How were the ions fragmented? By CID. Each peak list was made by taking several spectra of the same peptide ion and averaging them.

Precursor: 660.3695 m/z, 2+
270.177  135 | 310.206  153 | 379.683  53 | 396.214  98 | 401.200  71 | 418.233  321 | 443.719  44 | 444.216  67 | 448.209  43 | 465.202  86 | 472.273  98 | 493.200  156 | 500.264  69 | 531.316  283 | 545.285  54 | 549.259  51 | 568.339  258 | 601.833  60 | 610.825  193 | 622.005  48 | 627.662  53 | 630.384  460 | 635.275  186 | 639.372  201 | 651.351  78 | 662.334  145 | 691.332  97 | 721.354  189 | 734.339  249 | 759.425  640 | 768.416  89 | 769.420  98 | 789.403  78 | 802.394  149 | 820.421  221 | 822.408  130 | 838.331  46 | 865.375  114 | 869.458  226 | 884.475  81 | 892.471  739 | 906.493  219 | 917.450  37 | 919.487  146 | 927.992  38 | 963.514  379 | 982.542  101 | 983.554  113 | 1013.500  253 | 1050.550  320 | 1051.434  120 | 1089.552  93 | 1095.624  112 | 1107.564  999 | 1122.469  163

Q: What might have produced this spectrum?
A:
1) VLGSGFEVISVGR [very strong, 99%]

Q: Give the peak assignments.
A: 418.233 -> y(4)+; 531.316 -> y(5)+; 630.384 -> y(6)+; 759.425 -> y(7)+; 906.493 -> y(8)+; 963.514 -> y(9)+; 1050.550 -> y(10)+; 1107.564 -> y(11)+; 610.825 -> y(12)++; 270.177 -> b(3)+; 789.403 -> b(8)+; 1089.552 -> y(11)-H2O+; 545.285 -> y(11)-H2O++; 396.214 -> b(5)-H2O+; 884.475 -> b(9)-H2O+; 651.351 -> p-H2O++

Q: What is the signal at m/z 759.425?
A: For m/z 759.425, the assignment is y(7)+: the last 7 residues (EVISVGR), charge 1+.

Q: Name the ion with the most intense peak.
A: The ion y(11)+ gives the peak at m/z 1107.564; it corresponds to the last 11 residues (GSGFEVISVGR), charge 1+.